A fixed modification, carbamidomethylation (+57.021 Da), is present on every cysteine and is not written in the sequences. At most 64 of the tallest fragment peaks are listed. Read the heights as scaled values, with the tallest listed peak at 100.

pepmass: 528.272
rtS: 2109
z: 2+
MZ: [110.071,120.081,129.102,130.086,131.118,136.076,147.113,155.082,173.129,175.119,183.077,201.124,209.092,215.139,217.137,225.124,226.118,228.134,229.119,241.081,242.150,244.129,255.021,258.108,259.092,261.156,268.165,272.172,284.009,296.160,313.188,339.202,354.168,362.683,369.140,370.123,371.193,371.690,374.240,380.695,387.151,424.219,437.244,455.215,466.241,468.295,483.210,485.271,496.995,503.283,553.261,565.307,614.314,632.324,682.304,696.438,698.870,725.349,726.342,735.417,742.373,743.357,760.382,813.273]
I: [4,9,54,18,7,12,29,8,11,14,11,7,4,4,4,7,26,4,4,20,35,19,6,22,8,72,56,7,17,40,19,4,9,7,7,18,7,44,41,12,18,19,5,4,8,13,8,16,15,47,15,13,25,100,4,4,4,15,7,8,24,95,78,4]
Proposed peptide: [Gln->pyro-Glu]-QAIQEELNK
Conf.: almost certain, 99%
Chemical formula: C45H74N12O17 | Explained intensity: 77% | Bond coverage: 7 of 8 | Taxon: Homo sapiens | Observed mass: 1054.529 Da | Order taken from the database: Q1-A2
Identified fragments: 129.102 y1-H2O, 130.086 y1-NH3, 147.113 y1, 155.082 a2, 183.077 b2, 228.134 int. LN, 241.081 int. EE-H2O, 242.150 int. IQ, 244.129 y2-NH3, 258.108 int. QE, 259.092 int. EE, 261.156 y2, 268.165 a3, 296.160 b3, 313.188 int. AIQ, 369.140 int. QEE-H2O, 371.193 int. IQE, 371.690 y6-H2O++, 374.240 y3, 380.695 y6++, 387.151 int. QEE, 424.219 b4, 485.271 y4-H2O, 503.283 y4, 553.261 b5, 614.314 y5-H2O, 632.324 y5, 682.304 b6, 742.373 y6-H2O, 743.357 y6-NH3, 760.382 y6

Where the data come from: Derived from Homo sapiens. The digestion used trypsin. The spectra were recorded with HCD fragmentation.